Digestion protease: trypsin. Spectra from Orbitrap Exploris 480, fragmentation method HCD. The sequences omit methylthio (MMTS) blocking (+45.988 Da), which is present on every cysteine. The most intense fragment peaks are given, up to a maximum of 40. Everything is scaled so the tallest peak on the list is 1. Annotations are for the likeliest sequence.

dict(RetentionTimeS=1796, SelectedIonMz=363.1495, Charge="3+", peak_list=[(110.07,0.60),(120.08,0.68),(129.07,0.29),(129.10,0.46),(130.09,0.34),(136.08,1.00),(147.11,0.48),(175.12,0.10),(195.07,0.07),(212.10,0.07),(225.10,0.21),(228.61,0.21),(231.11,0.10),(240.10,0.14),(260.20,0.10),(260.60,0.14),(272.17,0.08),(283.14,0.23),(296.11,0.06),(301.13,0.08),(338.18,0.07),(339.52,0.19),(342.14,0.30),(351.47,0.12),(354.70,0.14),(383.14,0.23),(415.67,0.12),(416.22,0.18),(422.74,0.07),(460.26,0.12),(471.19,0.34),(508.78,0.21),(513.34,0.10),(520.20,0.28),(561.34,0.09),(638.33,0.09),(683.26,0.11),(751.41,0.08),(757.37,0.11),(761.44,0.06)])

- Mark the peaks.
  {"110.07": "imm(H)", "120.08": "imm(F)", "129.10": "y1-H2O", "130.09": "y1-NH3", "136.08": "imm(Y)", "147.11": "y1", "225.10": "HS internal", "240.10": "b2-H2O", "260.60": "y4 2+", "296.11": "y2", "301.13": "YH internal", "342.14": "y5 2+", "383.14": "y3", "415.67": "y6 2+", "471.19": "y7-NH3 2+", "520.20": "y4", "683.26": "y5"}

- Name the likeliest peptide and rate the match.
  #1 EQFYHSCK | 99%

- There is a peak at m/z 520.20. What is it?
  The ion y4 accounts for m/z 520.20: the last 4 residues (HSCK), charge 1+.